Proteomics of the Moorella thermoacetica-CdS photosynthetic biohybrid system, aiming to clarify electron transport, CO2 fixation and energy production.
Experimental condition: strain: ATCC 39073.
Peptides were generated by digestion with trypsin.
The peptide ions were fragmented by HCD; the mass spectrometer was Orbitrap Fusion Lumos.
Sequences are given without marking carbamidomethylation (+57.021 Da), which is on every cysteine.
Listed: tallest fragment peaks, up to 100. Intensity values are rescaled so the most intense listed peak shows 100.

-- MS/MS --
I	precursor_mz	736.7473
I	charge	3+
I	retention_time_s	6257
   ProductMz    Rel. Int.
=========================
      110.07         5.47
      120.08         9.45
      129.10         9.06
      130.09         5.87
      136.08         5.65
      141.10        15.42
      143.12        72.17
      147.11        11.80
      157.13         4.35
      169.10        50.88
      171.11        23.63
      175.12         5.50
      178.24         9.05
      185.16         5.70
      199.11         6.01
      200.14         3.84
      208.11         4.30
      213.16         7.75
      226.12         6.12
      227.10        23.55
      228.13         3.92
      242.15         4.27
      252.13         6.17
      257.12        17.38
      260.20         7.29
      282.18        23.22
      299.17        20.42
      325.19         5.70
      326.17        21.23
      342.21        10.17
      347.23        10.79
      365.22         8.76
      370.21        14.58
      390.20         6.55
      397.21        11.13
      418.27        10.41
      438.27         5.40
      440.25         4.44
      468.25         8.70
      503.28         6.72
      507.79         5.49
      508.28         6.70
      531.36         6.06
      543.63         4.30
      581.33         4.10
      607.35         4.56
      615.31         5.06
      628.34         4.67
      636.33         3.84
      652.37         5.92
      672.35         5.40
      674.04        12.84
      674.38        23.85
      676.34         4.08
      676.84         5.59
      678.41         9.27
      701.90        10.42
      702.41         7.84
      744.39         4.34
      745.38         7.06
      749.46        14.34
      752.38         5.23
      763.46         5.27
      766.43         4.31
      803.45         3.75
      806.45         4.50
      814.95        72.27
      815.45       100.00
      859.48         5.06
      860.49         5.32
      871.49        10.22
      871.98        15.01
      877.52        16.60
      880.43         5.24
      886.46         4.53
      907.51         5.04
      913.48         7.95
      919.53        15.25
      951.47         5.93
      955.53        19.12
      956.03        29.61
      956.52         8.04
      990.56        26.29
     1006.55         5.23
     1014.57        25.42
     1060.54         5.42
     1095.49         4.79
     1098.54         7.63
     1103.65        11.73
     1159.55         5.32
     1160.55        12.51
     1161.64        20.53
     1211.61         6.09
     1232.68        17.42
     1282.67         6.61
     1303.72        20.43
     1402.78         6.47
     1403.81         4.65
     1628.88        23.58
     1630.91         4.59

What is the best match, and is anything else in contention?
GIQPALPEVAAFHQAFLASLK
Chance of being right: 0.99

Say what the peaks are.
- immonium H, 110.07
- immonium F, 120.08
- y(1)-H2O, 129.10
- y(1)-NH3, 130.09
- a(2), 143.12
- y(1), 147.11
- b(2), 171.11
- int VAA, 242.15
- y(2), 260.20
- int PAL, 282.18
- b(3), 299.17
- int PEV, 326.17
- y(3), 347.23
- int PEVA, 397.21
- y(4), 418.27
- int PEVAA, 468.25
- y(9)^2, 507.79
- int PALPE, 508.28
- y(5), 531.36
- y(10)^2, 581.33
- int PALPEV, 607.35
- y(12)^2, 652.37
- y(6), 678.41
- y(13)^2, 701.90
- y(7), 749.46
- y(14)^2, 766.43
- b(8), 806.45
- y(15)^2, 814.95
- y(15)^2 isotope, 815.45
- y(8)-NH3, 860.49
- y(16)^2, 871.49
- y(16)^2 isotope, 871.98
- y(8), 877.52
- y(18)^2, 955.53
- y(18)^2 isotope, 956.03
- y(9), 1014.57
- y(10), 1161.64
- y(11), 1232.68
- y(12), 1303.72
- y(13), 1402.78
- y(15), 1628.88
Likely also present: AANLIAGVFLLDQK (2+, m/z 736.93): b(3) 257.12, b(4) 370.21, y(3) 390.20, y(4) 503.28, y(8) 919.53, y(9) 990.56, y(10) 1103.65